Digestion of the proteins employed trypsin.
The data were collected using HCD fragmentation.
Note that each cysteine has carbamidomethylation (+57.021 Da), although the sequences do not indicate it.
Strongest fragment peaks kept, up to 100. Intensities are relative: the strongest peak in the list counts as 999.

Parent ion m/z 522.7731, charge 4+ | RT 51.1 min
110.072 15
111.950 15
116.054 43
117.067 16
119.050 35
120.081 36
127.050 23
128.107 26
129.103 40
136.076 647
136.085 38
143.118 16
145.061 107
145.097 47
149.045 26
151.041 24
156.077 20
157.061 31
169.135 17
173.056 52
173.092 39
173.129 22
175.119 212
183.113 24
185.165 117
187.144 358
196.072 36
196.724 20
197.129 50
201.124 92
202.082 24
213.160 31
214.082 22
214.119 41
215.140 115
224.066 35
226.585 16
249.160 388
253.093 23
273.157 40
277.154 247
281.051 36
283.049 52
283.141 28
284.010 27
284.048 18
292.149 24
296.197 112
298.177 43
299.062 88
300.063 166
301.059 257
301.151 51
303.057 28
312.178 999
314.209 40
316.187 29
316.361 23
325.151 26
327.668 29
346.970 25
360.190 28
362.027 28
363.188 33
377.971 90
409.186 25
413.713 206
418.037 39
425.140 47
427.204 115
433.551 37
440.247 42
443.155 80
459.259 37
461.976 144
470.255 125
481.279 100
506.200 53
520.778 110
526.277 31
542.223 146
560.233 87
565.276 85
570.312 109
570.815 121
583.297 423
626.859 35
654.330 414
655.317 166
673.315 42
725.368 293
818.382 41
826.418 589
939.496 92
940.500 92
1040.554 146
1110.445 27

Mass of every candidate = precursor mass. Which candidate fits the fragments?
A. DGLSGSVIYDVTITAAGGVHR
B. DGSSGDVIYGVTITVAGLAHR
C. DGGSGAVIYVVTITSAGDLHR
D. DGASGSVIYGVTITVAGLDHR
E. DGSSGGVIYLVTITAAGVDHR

Candidate E. Matches (b and y ions) = 3 for A, 3 for B, 3 for C, 4 for D and 21 for E.

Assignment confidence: very strong, 99%
Annotation:
312.178: y2
136.076: imm(Y)
826.418: y8
583.297: y5
654.330: y6
249.160: IY-CO internal
187.144: TI-CO internal
725.368: y7
277.154: IY internal
175.119: y1
413.713: y8 2+
542.223: b7-H2O
1040.554: y10
470.255: y9 2+
570.815: y11 2+ iso1
185.165: VI-CO internal
427.204: y3
215.140: TI internal
296.197: LVT-H2O internal
520.778: y10 2+
570.312: y11 2+
145.061: a2
940.500: y9 iso1
939.496: y9
201.124: VT internal
560.233: b7
565.276: y5-H2O
443.155: b6-H2O
173.056: b2
301.151: SGGV internal
197.129: TI-H2O internal
145.097: TA-CO internal
298.177: TIT-H2O internal
673.315: b8
214.119: GGV internal
314.209: LVT internal
173.092: TA internal
626.859: y12 2+
363.188: y7 2+
526.277: y4
213.160: VI internal
316.187: TIT internal
327.668: y6 2+
283.141: y5-H2O 2+
409.186: GVDH internal
183.113: VT-H2O internal
202.082: SGG internal
292.149: y5 2+
253.093: DH internal
173.129: VT-CO internal
110.072: imm(H)